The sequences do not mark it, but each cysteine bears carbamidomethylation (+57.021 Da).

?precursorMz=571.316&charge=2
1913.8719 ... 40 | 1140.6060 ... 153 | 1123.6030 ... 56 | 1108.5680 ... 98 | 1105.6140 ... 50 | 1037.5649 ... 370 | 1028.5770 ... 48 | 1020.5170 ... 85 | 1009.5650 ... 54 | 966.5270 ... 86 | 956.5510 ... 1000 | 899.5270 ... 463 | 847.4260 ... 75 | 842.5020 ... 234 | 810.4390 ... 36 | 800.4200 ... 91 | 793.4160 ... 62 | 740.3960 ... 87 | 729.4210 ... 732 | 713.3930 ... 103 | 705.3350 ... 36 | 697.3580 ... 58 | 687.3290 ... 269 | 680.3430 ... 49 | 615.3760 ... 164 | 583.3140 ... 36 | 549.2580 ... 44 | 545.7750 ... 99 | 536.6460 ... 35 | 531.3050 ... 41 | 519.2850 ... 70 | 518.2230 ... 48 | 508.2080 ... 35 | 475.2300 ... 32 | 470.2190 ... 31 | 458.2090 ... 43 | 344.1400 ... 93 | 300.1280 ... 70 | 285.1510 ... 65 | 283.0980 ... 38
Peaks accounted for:
283.0980,b4-NH3
300.1280,b4
615.3760,y6
697.3580,b8
729.4210,y7
842.5020,y8
899.5270,y9
956.5510,y10
Rank 1: NAGGINGLNAIK [99%]
Mods: none | Cleavages seen: 6 of 11 | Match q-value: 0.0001 | Measured neutral mass: 1140.617 Da

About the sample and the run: Taxonomy: Periconia digitata. Experimental condition: strain: Y3 (CNCM I-4278); material: mycelium. The protease used was trypsin. Measurements were performed with timsTOF Pro as the instrument.